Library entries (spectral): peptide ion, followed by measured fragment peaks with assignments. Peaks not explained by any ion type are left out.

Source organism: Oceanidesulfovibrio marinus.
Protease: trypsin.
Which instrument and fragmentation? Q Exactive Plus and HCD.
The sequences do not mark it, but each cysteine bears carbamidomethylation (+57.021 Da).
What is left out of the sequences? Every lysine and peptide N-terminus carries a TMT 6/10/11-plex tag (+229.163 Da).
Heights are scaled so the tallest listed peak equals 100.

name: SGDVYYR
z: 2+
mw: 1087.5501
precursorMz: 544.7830
peaks:
  112.09: 11  # immonium R-NH3
  136.08: 81  # immonium Y
  157.11: 4  # y1-H2O
  158.09: 21  # y1-NH3
  175.12: 100  # y1
  230.17: 56  # intact tag
  317.20: 7  # b1
  321.15: 28  # y2-NH3
  338.18: 6  # y2
  484.22: 7  # y3-NH3
  489.25: 79  # b3
  501.24: 3  # y3
  535.77: 13  # p-H2O++
  560.32: 4  # a4
  588.32: 44  # b4
  600.31: 63  # y4
  723.39: 11  # a5
  751.38: 45  # b5
  772.36: 5  # y6
  886.45: 7  # a6
  914.45: 11  # b6
Certainty: 0.95

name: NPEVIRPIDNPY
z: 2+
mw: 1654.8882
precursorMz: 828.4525
peaks:
  230.17: 37  # intact tag
  279.13: 29  # y2
  316.22: 17  # a1
  326.17: 4  # internal-PEV
  344.21: 83  # b1
  393.18: 3  # y3
  440.21: 4  # internal-PIDN
  469.78: 6  # b6++
  570.31: 9  # b3
  574.85: 2  # b8++
  623.86: 3  # b9-NH3++
  632.37: 100  # b9++
  669.38: 8  # b4
  680.88: 4  # b10-NH3++
  689.39: 19  # b10++
  718.34: 5  # y6
  737.91: 4  # b11++
  782.46: 5  # b5
  819.45: 4  # p-H2O++
  819.94: 16  # p-NH3++
  874.44: 3  # y7
  921.53: 9  # b6-NH3
  938.56: 3  # b6
  987.52: 3  # y8
  1086.59: 4  # y9
  1263.72: 3  # b9
  1312.69: 29  # y11
  1377.77: 2  # b10
Certainty: 0.99